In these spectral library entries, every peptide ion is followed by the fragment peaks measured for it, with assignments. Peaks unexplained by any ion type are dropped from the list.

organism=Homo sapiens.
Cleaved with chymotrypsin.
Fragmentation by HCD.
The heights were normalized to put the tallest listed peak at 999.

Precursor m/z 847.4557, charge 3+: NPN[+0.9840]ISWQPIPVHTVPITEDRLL
159.092 45 W immonium
183.150 64 internal-PI-CO
184.108 42 a2+
195.077 72 b2-NH3+
201.124 35 internal-IS
211.145 38 internal-PI
212.103 320 b2+
213.088 53 internal-PN[+0.9840]
274.119 52 internal-SW
309.120 87 b3-H2O+
310.104 94 b3-NH3+
315.146 65 internal-WQ
326.172 63 internal-PN[+0.9840]I
327.131 161 b3+
334.189 40 internal-PVH
401.289 60 y3+
402.179 59 internal-SWQ
412.221 78 a4+
423.189 82 b4-NH3+
435.237 36 internal-PVHT
440.216 195 b4+
478.776 40 y8++
509.237 55 b5-H2O+
510.221 74 b5-NH3+
527.248 95 b5+
534.305 81 internal-PVHTV
638.358 39 y11-H2O++
647.364 135 y11++
695.317 55 b6-H2O+
713.328 38 b6+
727.344 42 internal-PN[+0.9840]ISWQ
736.419 96 y13-H2O++
745.425 448 y13++
801.967 35 y14++
809.444 44 y21+++
824.366 41 b7-NH3+
841.387 122 b7+
841.488 58 y7-H2O+
841.787 36 precursor-NH3+++
850.494 537 y15++
905.518 145 y16-H2O++
906.013 361 y16-NH3++
956.544 999 y8+
1007.563 153 y17++
1042.075 50 y18-H2O++
1042.572 76 y18-NH3++
1051.080 512 y18++
1055.613 158 y9+
1107.622 143 y19++
1156.660 246 y10+
1165.136 90 y20++
1293.721 145 y11+
1489.842 350 y13+
1699.980 89 y15+
Chance of being right: 98%

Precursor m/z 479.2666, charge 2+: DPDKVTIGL
132.102 590 y1+
171.113 142 y2-H2O+
185.092 254 a2+
187.145 78 internal-TI-CO
189.124 999 y2+
195.077 26 b2-H2O+
201.124 44 internal-VT
213.087 120 b2+
215.140 57 internal-TI
244.130 33 internal-DK
302.208 71 y3+
310.104 39 b3-H2O+
319.662 25 b6-H2O++
328.115 94 b3+
341.183 101 internal-PDK
421.754 234 y8++
438.200 40 b4-H2O+
440.252 89 internal-PDKV
442.304 36 internal-KVTI
444.247 40 internal-DKVT
456.210 132 b4+
527.284 27 a5+
537.268 96 b5-H2O+
541.300 75 internal-PDKVT
555.279 163 b5+
628.331 27 a6+
630.420 63 y6+
638.316 202 b6-H2O+
654.384 72 internal-PDKVTI
656.327 362 b6+
741.416 47 a7+
745.447 170 y7+
751.400 167 b7-H2O+
769.411 165 b7+
808.422 60 b8-H2O+
826.432 130 b8+
Chance of being right: 99%

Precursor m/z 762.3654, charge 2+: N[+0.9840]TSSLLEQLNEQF
166.087 938 y1+
189.087 334 a2+
199.072 214 b2-H2O+
217.082 512 b2+
276.135 772 y2-H2O+
277.119 723 y2-NH3+
286.104 466 b3-H2O+
294.146 523 y2+
339.167 188 internal-LNE-H2O
353.183 189 internal-LEQ-H2O
357.178 255 internal-LNE
371.193 461 internal-LEQ
372.152 420 internal-NEQ
373.136 853 b4-H2O+
406.162 202 y3-NH3+
476.237 199 a5+
484.278 231 internal-LLEQ
485.237 516 internal-EQLN
486.221 999 b5-H2O+
504.232 485 b5+
537.232 240 y4+
599.305 436 b6-H2O+
617.316 530 b6+
650.316 197 y5+
728.349 254 b7-H2O+
746.358 326 b7+
778.375 241 y6+
874.417 261 b8+
987.501 360 b9+
1230.587 212 b11+
Chance of being right: 99%

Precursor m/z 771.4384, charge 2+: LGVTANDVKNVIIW
159.092 159 W immonium
171.113 119 b2+
205.097 813 y1+
270.182 126 b3+
318.182 999 y2+
455.299 161 internal-KNVI
506.776 317 b10++
556.310 337 b6+
671.338 205 b7+
898.500 208 b9+
1012.544 382 b10+
1094.587 121 b11-NH3+
1111.612 935 b11+
1207.673 144 b12-NH3+
1224.697 989 b12+
1337.780 165 b13+
Chance of being right: 99%